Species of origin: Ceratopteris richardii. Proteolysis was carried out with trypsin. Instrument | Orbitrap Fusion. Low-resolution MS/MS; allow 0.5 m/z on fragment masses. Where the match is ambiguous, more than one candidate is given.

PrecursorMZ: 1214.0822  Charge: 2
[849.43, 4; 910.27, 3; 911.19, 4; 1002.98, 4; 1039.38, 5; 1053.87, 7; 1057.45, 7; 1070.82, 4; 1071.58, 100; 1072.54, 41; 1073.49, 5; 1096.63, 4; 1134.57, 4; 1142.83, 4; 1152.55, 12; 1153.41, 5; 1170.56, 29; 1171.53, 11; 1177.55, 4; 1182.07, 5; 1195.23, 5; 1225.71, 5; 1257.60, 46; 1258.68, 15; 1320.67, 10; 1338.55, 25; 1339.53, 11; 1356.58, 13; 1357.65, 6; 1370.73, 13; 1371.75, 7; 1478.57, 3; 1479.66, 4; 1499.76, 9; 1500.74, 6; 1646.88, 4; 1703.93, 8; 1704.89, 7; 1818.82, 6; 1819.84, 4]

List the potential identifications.
TGYTGEDGFEISVPAENALDLTK 99%

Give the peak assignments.
1071.58 → y10
1257.60 → y12
1370.73 → y13
1499.76 → y14
1646.88 → y15
1703.93 → y16
1818.82 → y17
1002.98 → y19²⁺
1057.45 → b10
1356.58 → b13
1039.38 → b10-H2O
1338.55 → b13-H2O
1152.55 → b11-H2O or y11-H2O
1170.56 → y11 or b11
1072.54 → y10 iso1
1258.68 → y12 iso1
1339.53 → b13-H2O iso1
1357.65 → b13 iso1
1371.75 → y13 iso1
1500.74 → y14 iso1
1704.89 → y16 iso1
1819.84 → y17 iso1